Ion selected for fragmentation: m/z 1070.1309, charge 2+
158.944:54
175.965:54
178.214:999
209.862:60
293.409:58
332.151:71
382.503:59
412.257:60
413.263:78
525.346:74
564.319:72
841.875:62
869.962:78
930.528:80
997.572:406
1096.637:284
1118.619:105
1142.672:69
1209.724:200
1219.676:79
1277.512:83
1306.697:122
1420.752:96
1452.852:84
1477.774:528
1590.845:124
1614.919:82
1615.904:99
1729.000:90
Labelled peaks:
  997.572 y9
  1096.637 y10
  1209.724 y11
  1452.852 b12
  1614.919 y13
  930.528 b7
  525.346 b5
  1142.672 b9
  412.257 b4
First choice: LVAQLYK[GG]IVPNVLLEQGK [90%]
Modifications: a diglycine remnant of ubiquitin on K7
Monoisotopic mass: 2138.2463 Da
Share of listed intensity explained: 31%
Cleavages seen: 6 of 17
Protein match: Citrate synthase, mitochondrial (CS, O75390)
Location: 376-393
Order not shown by the fragments: L1-Q4, Y6-K7, P10-V12, L13-K18

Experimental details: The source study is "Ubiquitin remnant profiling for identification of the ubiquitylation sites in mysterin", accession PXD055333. Species of origin: Homo sapiens. Sample conditions: strain: HEK293T; material: cells; genotype: mysterin wild type overexpression; extract: K-ε-GG ubiquitin remnant peptide enrichment. The enzyme used for digestion was trypsin. Note that the data were acquired on Orbitrap Fusion Lumos with HCD fragmentation.